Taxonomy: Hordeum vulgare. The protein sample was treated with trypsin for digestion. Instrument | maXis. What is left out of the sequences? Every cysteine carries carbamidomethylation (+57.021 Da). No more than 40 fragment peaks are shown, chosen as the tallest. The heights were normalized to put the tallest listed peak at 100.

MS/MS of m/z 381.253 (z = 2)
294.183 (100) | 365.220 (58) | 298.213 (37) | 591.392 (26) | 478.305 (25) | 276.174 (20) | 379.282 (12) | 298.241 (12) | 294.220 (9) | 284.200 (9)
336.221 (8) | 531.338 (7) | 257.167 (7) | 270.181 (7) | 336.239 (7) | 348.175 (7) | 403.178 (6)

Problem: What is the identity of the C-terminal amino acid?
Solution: K = lysine.

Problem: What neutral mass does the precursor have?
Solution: The m/z less the proton mass (1.00728), all multiplied by 2, is 760.491 Da.

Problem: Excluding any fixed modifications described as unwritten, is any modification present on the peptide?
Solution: The answer is no.

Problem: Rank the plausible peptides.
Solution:
* GLILAFK [very strong]

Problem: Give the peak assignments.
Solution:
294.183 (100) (y2) | 365.220 (58) (y3) | 298.213 (37) (internal ILA) | 591.392 (26) (y5) | 478.305 (25) (y4) | 276.174 (20) (y2-H2O) | 379.282 (12) (unknown) | 298.241 (12) (unknown) | 294.220 (9) (unknown) | 284.200 (9) (b3)
336.221 (8) (unknown) | 531.338 (7) (unknown) | 257.167 (7) (unknown) | 270.181 (7) (unknown) | 336.239 (7) (unknown) | 348.175 (7) (unknown) | 403.178 (6) (unknown)

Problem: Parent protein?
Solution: Predicted protein (LOC123427127, F2DIB4), residues 242 to 248; number of other genes with the same peptide: 2.